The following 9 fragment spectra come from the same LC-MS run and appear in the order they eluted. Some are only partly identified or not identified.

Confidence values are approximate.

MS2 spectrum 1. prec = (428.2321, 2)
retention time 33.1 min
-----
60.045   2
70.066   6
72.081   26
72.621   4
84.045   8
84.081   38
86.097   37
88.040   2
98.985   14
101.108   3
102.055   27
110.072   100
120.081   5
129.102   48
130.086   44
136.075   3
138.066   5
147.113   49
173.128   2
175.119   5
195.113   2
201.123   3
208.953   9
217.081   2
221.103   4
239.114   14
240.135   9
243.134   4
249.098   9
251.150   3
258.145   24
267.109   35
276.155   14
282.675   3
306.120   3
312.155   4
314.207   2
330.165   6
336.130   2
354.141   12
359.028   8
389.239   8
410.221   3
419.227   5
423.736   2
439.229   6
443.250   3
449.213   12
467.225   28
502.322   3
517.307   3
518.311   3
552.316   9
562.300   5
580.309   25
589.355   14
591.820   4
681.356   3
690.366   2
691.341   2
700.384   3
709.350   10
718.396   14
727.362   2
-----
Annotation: 60.045 immonium S, 84.045 immonium E-H2O, 84.081 immonium K-NH3, 86.097 immonium L/I, 101.108 immonium K, 102.055 immonium E, 110.072 immonium H, 129.102 y1-H2O, 130.086 y1-NH3, 147.113 y1, 173.128 int. SL-CO, 201.123 int. SL, 217.081 int. ES, 239.114 a2, 243.134 int. LE, 249.098 b2-H2O, 258.145 y2-H2O, 267.109 b2, 276.155 y2, 312.155 int. ESL-H2O, 314.207 int. SLL, 330.165 int. ESL, 336.130 b3-H2O, 354.141 b3, 389.239 y3, 419.227 parent-H2O^2, 439.229 a4, 443.250 int. ESLL, 449.213 b4-H2O, 467.225 b4, 502.322 y4, 552.316 a5, 562.300 b5-H2O, 580.309 b5, 589.355 y5, 681.356 a6, 691.341 b6-H2O, 700.384 y6-H2O, 709.350 b6, 718.396 y6
Rank 1: HESLLEK
Match confidence: 99%
Formula: C37H62N10O13
Source protein: Dehydrin ERD14 (ERD14, P42763)
Residues: 67-73
Order taken from the database: none

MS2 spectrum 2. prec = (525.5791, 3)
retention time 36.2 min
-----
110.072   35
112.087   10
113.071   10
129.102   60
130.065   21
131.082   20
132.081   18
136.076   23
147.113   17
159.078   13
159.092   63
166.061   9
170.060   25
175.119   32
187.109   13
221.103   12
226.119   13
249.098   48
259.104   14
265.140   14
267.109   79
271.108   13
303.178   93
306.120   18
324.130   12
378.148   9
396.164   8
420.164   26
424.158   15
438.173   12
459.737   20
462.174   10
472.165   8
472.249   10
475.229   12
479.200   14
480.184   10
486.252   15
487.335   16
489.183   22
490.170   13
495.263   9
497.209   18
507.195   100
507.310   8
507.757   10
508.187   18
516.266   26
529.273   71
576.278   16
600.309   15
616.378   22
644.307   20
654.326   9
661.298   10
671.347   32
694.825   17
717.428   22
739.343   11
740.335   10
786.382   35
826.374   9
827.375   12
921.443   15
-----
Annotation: 112.087 immonium R-NH3, 159.092 immonium W, 175.119 y1, 259.104 int. SGN, 265.140 y4^2, 303.178 y2, 529.273 y4, 600.309 y5, 644.307 y12^2, 654.326 y6-NH3, 671.347 y6, 694.825 y13^2, 786.382 y7
Rank 1: WTDSGNKDAAPEQR
Match confidence: 99%
Formula: C65H99N21O25
Order taken from the database: D3-K7, P11-E12

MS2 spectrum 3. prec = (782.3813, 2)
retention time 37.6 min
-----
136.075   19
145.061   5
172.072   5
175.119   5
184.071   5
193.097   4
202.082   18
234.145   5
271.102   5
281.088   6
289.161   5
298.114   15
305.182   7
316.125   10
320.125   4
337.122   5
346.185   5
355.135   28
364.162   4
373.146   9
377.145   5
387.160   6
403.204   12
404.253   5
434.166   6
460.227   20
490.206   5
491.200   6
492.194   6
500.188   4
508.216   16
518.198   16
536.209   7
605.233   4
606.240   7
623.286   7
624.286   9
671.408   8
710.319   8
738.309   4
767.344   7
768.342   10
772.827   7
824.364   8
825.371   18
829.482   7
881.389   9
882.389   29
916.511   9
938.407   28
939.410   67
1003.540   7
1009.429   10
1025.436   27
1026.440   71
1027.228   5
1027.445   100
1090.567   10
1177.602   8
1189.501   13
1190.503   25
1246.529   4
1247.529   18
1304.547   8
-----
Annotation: 184.071 b2-H2O, 202.082 b2, 234.145 y2, 298.114 b3-H2O, 305.182 y3, 316.125 b3, 387.160 b4, 404.253 y4, 671.408 y7, 829.482 y9, 916.511 y10, 1003.540 y11, 1090.567 y12, 1177.602 y13
Rank 1: NSNASSSSGTPAVVASK
Match confidence: 90%
Formula: C62H106N20O27
Order taken from the database: N1-S2, G9-T10, P11-V13, S16-K17
Likely co-fragmented peptide: SGGGGGYSGGGGSYGGGGGR/2 at m/z 780.83, with 145.061 b2, 175.119 y1, 289.161 y3, 346.185 y4, 373.146 b6, 403.204 y5, 460.227 y6, 536.209 b7, 623.286 y7, 710.319 y8, 767.344 y9, 824.364 y10, 881.389 y11, 938.407 y12, 1025.436 y13

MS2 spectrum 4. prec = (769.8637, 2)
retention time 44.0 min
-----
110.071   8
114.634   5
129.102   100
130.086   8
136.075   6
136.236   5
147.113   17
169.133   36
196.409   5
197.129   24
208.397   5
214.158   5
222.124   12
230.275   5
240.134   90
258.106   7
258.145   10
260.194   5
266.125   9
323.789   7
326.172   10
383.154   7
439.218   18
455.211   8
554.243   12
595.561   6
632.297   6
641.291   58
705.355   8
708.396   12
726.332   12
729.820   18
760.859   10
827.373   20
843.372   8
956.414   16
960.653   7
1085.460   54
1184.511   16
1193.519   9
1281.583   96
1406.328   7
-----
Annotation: 129.102 y1-H2O, 130.086 y1-NH3, 136.075 immonium Y, 147.113 y1, 169.133 int. PV-CO, 197.129 int. PV, 240.134 b2-H2O, 258.145 b2, 326.172 int. PVE, 439.218 y3, 455.211 int. PVEE, 554.243 y4, 632.297 b11^2, 641.291 y11^2, 705.355 y12^2, 726.332 y6, 760.859 parent-H2O^2, 827.373 y7, 956.414 y8, 1085.460 y9, 1184.511 y10, 1281.583 y11
Rank 1: EKPVEETTADYEK
Match confidence: 99%
Formula: C66H103N15O27
Order taken from the database: T8-A9

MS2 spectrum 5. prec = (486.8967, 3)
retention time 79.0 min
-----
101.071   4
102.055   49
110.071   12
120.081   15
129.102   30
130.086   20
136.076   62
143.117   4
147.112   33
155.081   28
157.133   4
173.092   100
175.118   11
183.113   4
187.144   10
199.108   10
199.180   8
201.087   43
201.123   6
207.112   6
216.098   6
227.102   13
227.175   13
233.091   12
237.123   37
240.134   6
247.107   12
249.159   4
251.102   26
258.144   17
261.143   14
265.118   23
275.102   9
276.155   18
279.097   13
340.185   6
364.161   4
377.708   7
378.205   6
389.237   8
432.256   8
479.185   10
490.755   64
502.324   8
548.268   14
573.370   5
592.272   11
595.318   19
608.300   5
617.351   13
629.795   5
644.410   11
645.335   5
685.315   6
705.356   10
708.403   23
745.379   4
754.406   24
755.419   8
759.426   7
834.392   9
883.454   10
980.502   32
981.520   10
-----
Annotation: 102.055 immonium E, 110.071 immonium H, 129.102 y1-H2O, 130.086 y1-NH3, 136.076 immonium Y, 147.112 y1, 173.092 a2, 199.108 int. PE-CO, 199.180 int. LL-CO, 201.087 b2, 227.102 int. PE, 227.175 int. LL, 251.102 int. YD-CO, 258.144 y2-H2O, 276.155 y2, 279.097 int. YD, 364.161 int. PEH, 377.708 y6^2, 389.237 y3, 479.185 b4, 490.755 y8^2, 502.324 y4, 548.268 y9^2, 592.272 b10^2, 617.351 y5, 629.795 y10^2, 685.315 y11-H2O^2, 705.356 int. PEHDLL, 754.406 y6, 883.454 y7, 980.502 y8
Rank 1: AEYDPEHDLLEK
Match confidence: 99%
Formula: C64H95N15O24
Order taken from the database: A1-E2

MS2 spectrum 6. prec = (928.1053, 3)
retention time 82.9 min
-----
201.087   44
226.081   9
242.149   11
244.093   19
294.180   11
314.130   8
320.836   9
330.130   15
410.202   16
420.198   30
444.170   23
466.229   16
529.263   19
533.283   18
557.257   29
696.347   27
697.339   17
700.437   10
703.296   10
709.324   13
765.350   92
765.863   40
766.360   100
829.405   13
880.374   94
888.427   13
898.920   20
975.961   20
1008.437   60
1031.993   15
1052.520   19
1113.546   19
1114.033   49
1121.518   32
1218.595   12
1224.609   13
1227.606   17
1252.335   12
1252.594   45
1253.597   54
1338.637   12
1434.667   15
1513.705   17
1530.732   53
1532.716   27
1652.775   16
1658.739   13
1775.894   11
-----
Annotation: 201.087 b2, 226.081 int. EN-H2O, 242.149 int. QL, 244.093 int. EN, 330.130 b3, 410.202 int. PPSQ, 444.170 b4, 529.263 a5, 557.257 b5, 703.296 b6-NH3, 765.350 y8, 765.863 y15^2, 880.374 y9, 1008.437 y10, 1031.993 y21^2, 1121.518 y11, 1218.595 y24-NH3^2, 1224.609 a12, 1252.594 b12, 1253.597 b12+i, 1513.705 y15-NH3, 1530.732 y15
Rank 1: AEENIYLGPHGAPPSQLQDGGSNTSSR
Match confidence: 90%
Formula: C116H180N36O44
Order taken from the database: A1-E2, L7-A12, P13-Q16, G20-R27

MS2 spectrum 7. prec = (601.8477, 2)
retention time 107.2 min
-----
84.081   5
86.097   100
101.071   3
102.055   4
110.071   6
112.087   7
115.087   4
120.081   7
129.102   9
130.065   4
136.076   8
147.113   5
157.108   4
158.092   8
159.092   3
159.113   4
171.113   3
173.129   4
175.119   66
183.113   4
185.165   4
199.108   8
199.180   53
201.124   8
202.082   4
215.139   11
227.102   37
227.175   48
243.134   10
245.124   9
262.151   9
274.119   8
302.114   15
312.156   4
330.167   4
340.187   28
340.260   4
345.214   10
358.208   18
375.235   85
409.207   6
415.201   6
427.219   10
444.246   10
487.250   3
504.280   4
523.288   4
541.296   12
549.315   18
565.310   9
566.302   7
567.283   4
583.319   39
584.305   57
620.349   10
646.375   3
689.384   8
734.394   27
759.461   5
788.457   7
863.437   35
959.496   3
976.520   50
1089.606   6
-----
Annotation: 86.097 immonium L/I, 102.055 immonium E, 112.087 immonium R-NH3, 120.081 immonium F, 157.108 y1-H2O, 158.092 y1-NH3, 171.113 int. AV, 175.119 y1, 199.180 a2, 215.139 int. LE-CO, 227.175 b2, 243.134 int. LE, 340.260 b3, 549.315 y5, 620.349 y6, 734.394 y7, 863.437 y8, 959.496 y9-NH3, 976.520 y9, 1089.606 y10
Rank 1: ILLENAGAVFR
Match confidence: 99%
Formula: C55H91N15O15
Order taken from the database: G7-F10

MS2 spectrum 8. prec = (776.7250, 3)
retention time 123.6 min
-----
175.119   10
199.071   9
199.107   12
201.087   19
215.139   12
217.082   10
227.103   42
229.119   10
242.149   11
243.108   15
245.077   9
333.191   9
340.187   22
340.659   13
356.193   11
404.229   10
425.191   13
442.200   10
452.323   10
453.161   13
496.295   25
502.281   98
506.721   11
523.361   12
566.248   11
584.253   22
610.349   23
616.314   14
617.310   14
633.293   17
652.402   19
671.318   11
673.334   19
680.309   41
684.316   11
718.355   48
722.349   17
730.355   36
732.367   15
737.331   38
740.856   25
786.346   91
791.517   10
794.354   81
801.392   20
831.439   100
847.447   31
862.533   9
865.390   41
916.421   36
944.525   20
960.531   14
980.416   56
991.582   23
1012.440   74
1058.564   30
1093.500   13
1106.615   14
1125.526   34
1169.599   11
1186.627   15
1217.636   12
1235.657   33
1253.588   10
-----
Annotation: 217.082 a2, 245.077 b2, 340.187 int. PEL, 340.659 y6^2, 425.191 y3, 452.323 int. LKPI, 453.161 b4-H2O, 566.248 b5-H2O, 584.253 b5, 616.314 y6-CH4SO, 673.334 y7-CH4SO, 680.309 y6, 730.355 y8-CH4SO, 737.331 y7, 794.354 y8, 801.392 y9-CH4SO, 865.390 y9, 916.421 y10-CH4SO, 980.416 y10, 1093.500 y11, 1106.615 b10, 1217.636 b11-H2O, 1235.657 b11
Rank 1: EDPELKPILAEIDAGGPSAM(ox)MK
Match confidence: 50%
Next best: EDPELKPILAEIDAGGPSAMM(ox)K (prob. 40%)
The doubt is over which residue is modified.

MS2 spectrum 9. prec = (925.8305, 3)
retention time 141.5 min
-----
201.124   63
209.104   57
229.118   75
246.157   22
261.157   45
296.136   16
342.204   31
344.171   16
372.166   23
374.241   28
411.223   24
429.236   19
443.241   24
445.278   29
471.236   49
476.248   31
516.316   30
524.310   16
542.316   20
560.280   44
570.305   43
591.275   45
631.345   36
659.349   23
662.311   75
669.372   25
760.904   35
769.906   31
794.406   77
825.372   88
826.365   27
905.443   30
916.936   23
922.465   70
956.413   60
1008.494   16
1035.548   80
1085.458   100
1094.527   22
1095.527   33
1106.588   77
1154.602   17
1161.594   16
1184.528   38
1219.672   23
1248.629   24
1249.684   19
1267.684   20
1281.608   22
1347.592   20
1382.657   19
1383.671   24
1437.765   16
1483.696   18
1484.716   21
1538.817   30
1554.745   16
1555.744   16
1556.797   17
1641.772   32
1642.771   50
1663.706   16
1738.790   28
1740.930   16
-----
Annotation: 201.124 a2, 229.118 b2, 261.157 y2, 342.204 b3, 374.241 y3, 411.223 b4-H2O, 429.236 b4, 445.278 y4, 476.248 int. ALQY, 516.316 y5, 524.310 b5-H2O, 542.316 b5, 631.345 y6, 769.906 b15-H2O^2, 794.406 y7, 905.443 y8-NH3, 922.465 y8, 1035.548 y9, 1106.588 y10, 1154.602 b11, 1219.672 y11, 1249.684 b12-H2O, 1267.684 b12, 1437.765 b14-H2O, 1538.817 b15-H2O, 1740.930 b17
Rank 1: DLLSLSTLHSSLSTTLALQYDAALNK
Match confidence: 99%
Formula: C122H203N31O42
Order taken from the database: D1-L2, S6-S11, S13-T15, N25-K26

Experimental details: Material from Arabidopsis thaliana was analysed. Sample conditions: material: seedlings; time: 8 days growth, 6 h biotin labelling; medium: liquid medium; extract: streptavidin-purified biotinylated proteins, on-bead trypsin digest. Enzyme used for proteolysis: trypsin. The instrument was Q Exactive Plus.